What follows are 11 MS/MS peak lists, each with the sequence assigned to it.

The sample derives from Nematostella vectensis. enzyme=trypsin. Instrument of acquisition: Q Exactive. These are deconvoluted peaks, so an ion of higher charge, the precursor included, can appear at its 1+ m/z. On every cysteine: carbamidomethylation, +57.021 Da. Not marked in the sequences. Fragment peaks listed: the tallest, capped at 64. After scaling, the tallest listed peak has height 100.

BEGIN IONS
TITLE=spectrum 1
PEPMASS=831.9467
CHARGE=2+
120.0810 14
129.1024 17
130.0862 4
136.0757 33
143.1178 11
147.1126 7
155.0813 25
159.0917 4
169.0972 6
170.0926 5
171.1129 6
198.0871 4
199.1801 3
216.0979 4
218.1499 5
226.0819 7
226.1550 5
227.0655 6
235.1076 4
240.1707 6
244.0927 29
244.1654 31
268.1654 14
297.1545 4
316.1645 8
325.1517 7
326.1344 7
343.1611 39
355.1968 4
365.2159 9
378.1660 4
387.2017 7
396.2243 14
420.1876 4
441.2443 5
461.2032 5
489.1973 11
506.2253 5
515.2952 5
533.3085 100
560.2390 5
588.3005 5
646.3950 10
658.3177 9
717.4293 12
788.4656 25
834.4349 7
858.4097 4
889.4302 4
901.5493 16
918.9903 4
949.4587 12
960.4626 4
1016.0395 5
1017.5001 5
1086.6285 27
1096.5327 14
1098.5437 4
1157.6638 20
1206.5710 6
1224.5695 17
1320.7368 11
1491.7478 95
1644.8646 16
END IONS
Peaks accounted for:
mz,ion
533.3085,y5
343.1611,b3
136.0757,imm(Y)
244.0927,b2
1086.6285,y11
788.4656,y8
1157.6638,y12
129.1024,y1-H2O
901.5493,y9
120.0810,imm(F)
717.4293,y7
1320.7368,y13
489.1973,b4-NH3
646.3950,y6
365.2159,y3
316.1645,int. PAF
325.1517,b3-H2O
147.1126,y1
387.2017,int. PAFA
326.1344,b3-NH3
226.0819,b2-H2O
169.0972,int. PA
227.0655,b2-NH3
218.1499,y2
560.2390,b5-NH3
1017.5001,b10
506.2253,b4
235.1076,int. YA
378.1660,int. DVY
130.0862,y1-NH3
216.0979,a2
420.1876,int. YAGQ
Assignment: QDVYAGQLAAIPAFAK 0.99

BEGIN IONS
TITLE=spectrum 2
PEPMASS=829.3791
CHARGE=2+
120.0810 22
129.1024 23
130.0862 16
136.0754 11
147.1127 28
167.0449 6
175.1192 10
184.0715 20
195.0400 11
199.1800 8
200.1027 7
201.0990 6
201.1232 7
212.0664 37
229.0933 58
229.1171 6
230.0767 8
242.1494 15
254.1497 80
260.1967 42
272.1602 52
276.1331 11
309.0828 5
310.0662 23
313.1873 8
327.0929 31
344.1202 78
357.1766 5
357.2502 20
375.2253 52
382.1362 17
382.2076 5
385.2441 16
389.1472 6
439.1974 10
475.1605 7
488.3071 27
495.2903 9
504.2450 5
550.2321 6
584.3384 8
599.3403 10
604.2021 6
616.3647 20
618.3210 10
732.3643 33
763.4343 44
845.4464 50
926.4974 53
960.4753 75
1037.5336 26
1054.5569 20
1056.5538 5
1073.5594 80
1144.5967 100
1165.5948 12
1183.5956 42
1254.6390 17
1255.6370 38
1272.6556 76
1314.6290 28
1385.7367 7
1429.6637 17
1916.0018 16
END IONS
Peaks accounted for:
mz,ion
344.1202,b3
229.0933,b2
926.4974,y7
375.2253,y3
763.4343,y6
260.1967,y2
1183.5956,y9
212.0664,b2-NH3
327.0929,b3-NH3
1314.6290,y10
147.1127,y1
488.3071,y4
1037.5336,y8-NH3
129.1024,y1-H2O
120.0810,imm(F)
1054.5569,y8
616.3647,y5
1429.6637,y11
130.0862,y1-NH3
242.1494,int. QI
1165.5948,y9-H2O
136.0754,imm(Y)
276.1331,int. FQ
599.3403,y5-NH3
439.1974,int. QYF
230.0767,int. ND
201.1232,int. ID-CO
475.1605,b4
389.1472,int. MEQ
604.2021,b5
201.0990,a2
229.1171,int. ID
357.1766,int. QID
504.2450,int. FQID
Assignment: NNDMEQYFQIDLK 0.99

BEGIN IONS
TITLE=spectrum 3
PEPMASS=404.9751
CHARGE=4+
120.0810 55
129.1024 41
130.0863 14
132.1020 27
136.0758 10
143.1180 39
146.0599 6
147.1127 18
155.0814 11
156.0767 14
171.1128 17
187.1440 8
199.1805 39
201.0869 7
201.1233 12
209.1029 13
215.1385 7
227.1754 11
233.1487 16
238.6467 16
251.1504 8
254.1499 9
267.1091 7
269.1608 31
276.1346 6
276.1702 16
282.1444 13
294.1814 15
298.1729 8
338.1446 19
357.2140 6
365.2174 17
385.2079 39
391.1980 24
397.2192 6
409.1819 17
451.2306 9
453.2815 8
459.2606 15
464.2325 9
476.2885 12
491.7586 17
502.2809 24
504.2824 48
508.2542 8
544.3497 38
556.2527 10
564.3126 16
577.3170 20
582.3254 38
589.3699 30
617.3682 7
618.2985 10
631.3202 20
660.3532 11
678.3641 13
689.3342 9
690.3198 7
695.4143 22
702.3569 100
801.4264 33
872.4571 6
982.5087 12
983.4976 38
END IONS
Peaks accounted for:
mz,ion
702.3569,y6
120.0810,imm(F)
504.2824,b4
129.1024,y1-H2O
983.4976,y9-NH3
801.4264,y7
589.3699,a5
502.2809,y4
391.1980,b3
631.3202,y5
338.1446,int. AEH
147.1127,y1
409.1819,int. AEHA
491.7586,y9-H2O 2+
365.2174,y3
276.1702,b2
294.1814,y2
130.0863,y1-NH3
982.5087,y9-H2O
476.2885,a4
617.3682,b5
872.4571,y8
357.2140,int. KDI
Assignment: FKDIIQAVAEHAFK 0.99

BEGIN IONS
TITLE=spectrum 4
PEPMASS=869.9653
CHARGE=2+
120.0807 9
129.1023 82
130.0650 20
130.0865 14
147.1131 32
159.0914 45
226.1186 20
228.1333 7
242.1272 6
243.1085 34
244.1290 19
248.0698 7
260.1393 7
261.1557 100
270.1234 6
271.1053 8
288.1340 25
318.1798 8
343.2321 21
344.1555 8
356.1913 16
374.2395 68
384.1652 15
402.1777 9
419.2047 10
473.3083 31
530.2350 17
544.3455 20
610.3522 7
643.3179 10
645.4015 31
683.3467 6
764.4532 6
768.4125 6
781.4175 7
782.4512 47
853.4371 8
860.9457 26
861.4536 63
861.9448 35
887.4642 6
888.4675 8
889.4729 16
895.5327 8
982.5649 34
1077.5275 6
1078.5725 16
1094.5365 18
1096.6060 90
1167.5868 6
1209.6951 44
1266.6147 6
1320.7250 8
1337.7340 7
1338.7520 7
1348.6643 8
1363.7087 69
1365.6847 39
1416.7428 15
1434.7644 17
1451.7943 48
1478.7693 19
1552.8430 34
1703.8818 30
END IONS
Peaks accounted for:
mz,ion
261.1557,y2
1096.6060,y10
129.1023,y1-H2O
374.2395,y3
861.4536,parent-NH3 2+
1451.7943,y13
782.4512,y7
159.0914,imm(W)
1209.6951,y11
1365.6847,b12
982.5649,y9
1552.8430,y14
243.1085,int. NQ
147.1131,y1
473.3083,y4
288.1340,b2
544.3455,y5
244.1290,y2-NH3
1478.7693,b13
1094.5365,b9
530.2350,b4
1434.7644,y13-NH3
356.1913,int. NQL
384.1652,b3-H2O
130.0865,y1-NH3
643.3179,b5
402.1777,b3
1320.7250,y12-NH3
1348.6643,b12-NH3
344.1555,int. TNQ
895.5327,y8
260.1393,a2
228.1333,int. LN
1266.6147,b11
270.1234,b2-H2O
683.3467,b12 2+
768.4125,y14-NH3 2+
Assignment: WTNQLNSLHTAVINK 0.99

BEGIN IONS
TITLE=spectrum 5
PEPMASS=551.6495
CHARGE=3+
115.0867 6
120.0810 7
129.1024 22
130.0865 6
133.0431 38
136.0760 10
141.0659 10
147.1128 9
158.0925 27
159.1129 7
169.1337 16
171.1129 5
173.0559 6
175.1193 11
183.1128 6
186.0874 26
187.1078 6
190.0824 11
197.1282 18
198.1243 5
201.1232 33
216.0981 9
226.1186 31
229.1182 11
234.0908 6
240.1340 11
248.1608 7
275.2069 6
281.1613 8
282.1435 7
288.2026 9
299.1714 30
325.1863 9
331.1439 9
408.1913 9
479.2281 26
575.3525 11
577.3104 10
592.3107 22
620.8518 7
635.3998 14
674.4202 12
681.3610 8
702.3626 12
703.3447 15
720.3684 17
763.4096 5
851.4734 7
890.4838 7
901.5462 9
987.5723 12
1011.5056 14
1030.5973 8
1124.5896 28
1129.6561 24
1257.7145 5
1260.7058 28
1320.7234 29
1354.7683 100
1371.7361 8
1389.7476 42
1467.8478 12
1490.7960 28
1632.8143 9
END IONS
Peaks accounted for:
mz,ion
1354.7683,y12
299.1714,b3
158.0925,a2
186.0874,b2
1129.6561,y10
129.1024,y1-H2O
674.4202,y6
1467.8478,y13
575.3525,y5
147.1128,y1
901.5462,y8
325.1863,int. PQV
681.3610,int. PQVENI
1030.5973,y9
281.1613,b3-H2O
282.1435,b3-NH3
620.8518,y11-NH3 2+
130.0865,y1-NH3
275.2069,y2
1257.7145,y11
Assignment: NALPQVENIVNSVKK 0.99

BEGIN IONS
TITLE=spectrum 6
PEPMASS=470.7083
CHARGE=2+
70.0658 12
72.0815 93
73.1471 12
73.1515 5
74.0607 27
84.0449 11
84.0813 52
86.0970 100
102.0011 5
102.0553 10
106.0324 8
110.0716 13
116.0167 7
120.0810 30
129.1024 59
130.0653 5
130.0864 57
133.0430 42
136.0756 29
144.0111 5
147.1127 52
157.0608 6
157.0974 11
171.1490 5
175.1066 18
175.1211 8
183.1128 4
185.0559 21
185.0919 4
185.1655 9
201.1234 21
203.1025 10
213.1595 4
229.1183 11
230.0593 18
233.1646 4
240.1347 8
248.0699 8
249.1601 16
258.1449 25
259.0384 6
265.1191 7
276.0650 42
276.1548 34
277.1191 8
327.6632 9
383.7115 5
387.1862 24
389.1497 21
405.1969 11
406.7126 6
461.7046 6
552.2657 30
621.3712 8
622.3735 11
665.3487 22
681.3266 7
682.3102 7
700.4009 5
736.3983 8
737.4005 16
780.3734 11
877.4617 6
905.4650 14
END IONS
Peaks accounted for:
mz,ion
86.0970,imm(L/I)
129.1024,y1-H2O
130.0864,y1-NH3
147.1127,y1
84.0813,imm(K-NH3)
276.0650,b2
133.0430,a1
276.1548,y2
552.2657,y4
120.0810,imm(F)
258.1449,y2-H2O
387.1862,y3-H2O
665.3487,y5
389.1497,b3
201.1234,int. DL-CO
229.1183,int. DL
780.3734,y6
405.1969,y3
84.0449,imm(E-H2O)
102.0553,imm(E)
277.1191,int. FE
248.0699,a2
461.7046,parent-H2O 2+
Assignment: CDLFEEK 0.99

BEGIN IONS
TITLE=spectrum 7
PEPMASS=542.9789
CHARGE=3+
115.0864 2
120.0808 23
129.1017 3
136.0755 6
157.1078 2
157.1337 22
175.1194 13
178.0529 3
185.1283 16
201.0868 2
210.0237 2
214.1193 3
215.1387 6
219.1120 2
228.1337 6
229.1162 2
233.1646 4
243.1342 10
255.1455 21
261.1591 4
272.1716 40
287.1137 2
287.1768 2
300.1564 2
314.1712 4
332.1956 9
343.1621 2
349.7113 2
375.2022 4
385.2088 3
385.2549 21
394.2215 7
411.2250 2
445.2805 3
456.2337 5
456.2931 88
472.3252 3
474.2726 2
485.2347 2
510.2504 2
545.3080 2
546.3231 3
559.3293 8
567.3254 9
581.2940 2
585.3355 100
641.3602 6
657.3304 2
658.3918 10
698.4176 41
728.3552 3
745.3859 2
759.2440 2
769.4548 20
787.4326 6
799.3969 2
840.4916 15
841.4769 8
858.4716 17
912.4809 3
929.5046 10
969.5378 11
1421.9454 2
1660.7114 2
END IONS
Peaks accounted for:
mz,ion
585.3355,y5
456.2931,y4
698.4176,y6
272.1716,y2
120.0808,imm(F)
157.1337,a2
255.1455,y2-NH3
385.2549,y3
769.4548,y7
858.4716,b8
185.1283,b2
840.4916,y8
175.1194,y1
969.5378,y9
929.5046,b9
658.3918,b6
243.1342,int. LE
567.3254,y5-H2O
332.1956,b3
559.3293,b5
787.4326,b7
215.1387,int. LE-CO
228.1337,int. LN
641.3602,b6-NH3
375.2022,int. FLN
233.1646,int. FL-CO
314.1712,int. ALE
261.1591,int. FL
912.4809,b9-NH3
385.2088,int. EAAL
214.1193,int. NV
445.2805,b4
201.0868,int. EA
300.1564,int. VEA
219.1120,int. AF
229.1162,int. VE
474.2726,int. FLNV
349.7113,y6 2+
411.2250,int. EAIP
343.1621,int. NVE
157.1078,y1-H2O
Assignment: LAFLNVEAALEAIPR 0.99

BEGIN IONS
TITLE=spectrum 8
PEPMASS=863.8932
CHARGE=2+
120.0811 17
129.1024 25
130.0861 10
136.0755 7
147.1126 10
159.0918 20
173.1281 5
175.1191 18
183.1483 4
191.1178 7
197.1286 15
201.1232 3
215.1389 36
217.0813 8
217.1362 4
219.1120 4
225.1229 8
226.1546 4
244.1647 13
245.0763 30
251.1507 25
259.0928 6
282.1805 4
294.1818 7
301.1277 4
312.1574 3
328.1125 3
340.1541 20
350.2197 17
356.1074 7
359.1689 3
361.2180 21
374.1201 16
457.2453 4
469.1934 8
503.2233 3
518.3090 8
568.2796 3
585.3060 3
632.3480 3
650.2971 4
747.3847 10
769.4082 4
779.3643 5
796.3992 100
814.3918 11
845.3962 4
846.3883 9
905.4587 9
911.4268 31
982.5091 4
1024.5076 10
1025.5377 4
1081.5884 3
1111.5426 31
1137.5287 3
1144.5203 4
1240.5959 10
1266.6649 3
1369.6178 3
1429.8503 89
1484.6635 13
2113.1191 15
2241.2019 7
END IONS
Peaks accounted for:
mz,ion
796.3992,y6
215.1389,a2
1111.5426,y9
911.4268,y7
245.0763,int. DE
129.1024,y1-H2O
340.1541,b3-H2O
120.0811,imm(F)
374.1201,int. DEE
1484.6635,y12
147.1126,y1
130.0861,y1-NH3
1024.5076,y8
1240.5959,y10
217.0813,int. ES
469.1934,b4-H2O
225.1229,b2-H2O
294.1818,y2
136.0755,imm(Y)
356.1074,int. DEE-H2O
259.0928,int. EE
779.3643,y6-NH3
173.1281,int. SL-CO
457.2453,y3
650.2971,int. PNQYF
585.3060,y4
568.2796,y4-NH3
201.1232,int. SL
1369.6178,y11
503.2233,int. PNQY
Assignment: EIDEESLDPNQYFK 0.99

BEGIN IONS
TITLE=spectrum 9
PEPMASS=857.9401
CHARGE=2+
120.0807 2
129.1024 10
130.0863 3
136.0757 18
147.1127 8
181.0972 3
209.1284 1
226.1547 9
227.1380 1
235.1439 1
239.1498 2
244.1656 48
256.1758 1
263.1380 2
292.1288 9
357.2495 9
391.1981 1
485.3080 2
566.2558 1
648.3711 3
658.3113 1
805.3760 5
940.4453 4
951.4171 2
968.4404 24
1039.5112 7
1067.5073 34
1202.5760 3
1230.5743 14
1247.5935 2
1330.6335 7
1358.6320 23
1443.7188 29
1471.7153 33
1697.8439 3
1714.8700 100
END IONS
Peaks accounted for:
mz,ion
1714.8700,parent
244.1656,y2
1067.5073,b9
1471.7153,b12
1443.7188,a12
968.4404,b8
1358.6320,b11
136.0757,imm(Y)
1230.5743,b10
129.1024,y1-H2O
226.1547,y2-H2O
357.2495,y3
292.1288,int. YQ
147.1127,y1
1330.6335,a11
1039.5112,a9
805.3760,b7
940.4453,a8
1202.5760,a10
130.0863,y1-NH3
648.3711,y5
951.4171,b8-NH3
239.1498,b2-NH3
263.1380,int. YV
485.3080,y4
120.0807,imm(F)
391.1981,int. VYQ
235.1439,int. YV-CO
227.1380,y2-NH3
658.3113,b6
256.1758,b2
Assignment: VRNCGAFYVYQLPK 0.99

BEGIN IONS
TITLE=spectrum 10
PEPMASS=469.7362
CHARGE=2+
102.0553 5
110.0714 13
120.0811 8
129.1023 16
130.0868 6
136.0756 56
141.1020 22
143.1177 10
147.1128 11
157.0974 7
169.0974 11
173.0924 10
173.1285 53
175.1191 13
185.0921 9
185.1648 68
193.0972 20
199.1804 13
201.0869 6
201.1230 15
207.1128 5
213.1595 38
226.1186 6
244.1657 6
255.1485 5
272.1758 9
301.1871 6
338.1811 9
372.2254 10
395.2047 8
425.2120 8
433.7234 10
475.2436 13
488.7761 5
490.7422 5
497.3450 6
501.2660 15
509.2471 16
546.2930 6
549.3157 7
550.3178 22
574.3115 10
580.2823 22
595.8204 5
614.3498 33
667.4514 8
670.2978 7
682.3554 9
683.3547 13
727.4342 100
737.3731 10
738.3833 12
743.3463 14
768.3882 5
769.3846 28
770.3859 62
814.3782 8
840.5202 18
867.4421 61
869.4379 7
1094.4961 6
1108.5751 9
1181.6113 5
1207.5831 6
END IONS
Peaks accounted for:
mz,ion
867.4421,y7
129.1023,y1-H2O
201.1230,y2-NH3
738.3833,y6
147.1128,y1
173.0924,a2
120.0811,imm(F)
425.2120,y7-H2O 2+
130.0868,y1-NH3
201.0869,b2
102.0553,imm(E)
Assignment: AEMELFAK 0.85

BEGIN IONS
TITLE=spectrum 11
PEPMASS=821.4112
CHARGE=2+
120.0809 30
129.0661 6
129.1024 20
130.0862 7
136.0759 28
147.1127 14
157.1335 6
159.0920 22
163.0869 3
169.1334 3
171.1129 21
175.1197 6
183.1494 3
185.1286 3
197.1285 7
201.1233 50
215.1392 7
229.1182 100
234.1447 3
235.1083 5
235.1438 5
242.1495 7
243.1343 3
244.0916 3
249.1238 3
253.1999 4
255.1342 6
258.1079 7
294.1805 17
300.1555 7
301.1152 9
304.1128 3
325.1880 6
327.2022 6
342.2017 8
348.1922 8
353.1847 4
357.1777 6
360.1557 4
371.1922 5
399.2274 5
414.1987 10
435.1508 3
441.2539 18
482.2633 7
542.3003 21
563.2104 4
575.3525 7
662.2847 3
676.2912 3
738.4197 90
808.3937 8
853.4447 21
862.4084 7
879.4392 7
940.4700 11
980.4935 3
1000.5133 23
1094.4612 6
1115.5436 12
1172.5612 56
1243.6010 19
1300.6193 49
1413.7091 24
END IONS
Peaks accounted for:
mz,ion
229.1182,b2
738.4197,y6
1172.5612,y10
201.1233,a2
1300.6193,y12
120.0809,imm(F)
1413.7091,y13
1000.5133,y8
171.1129,int. LG
853.4447,y7
542.3003,y4
129.1024,y1-H2O
1243.6010,y11
441.2539,y3
294.1805,y2
147.1127,y1
1115.5436,y9
301.1152,int. GAGD
342.2017,b3
348.1922,int. VTF
242.1495,int. LGA
300.1555,int. ELG
197.1285,int. PV
130.0862,y1-NH3
215.1392,int. EL-CO
129.0661,int. GA
371.1922,int. ELGA
399.2274,b4
360.1557,int. FDP
244.0916,int. AGD
243.1343,int. EL
435.1508,int. GDFD
249.1238,int. TF
169.1334,int. PV-CO
Assignment: VELGAGDFDPVTFFK 0.99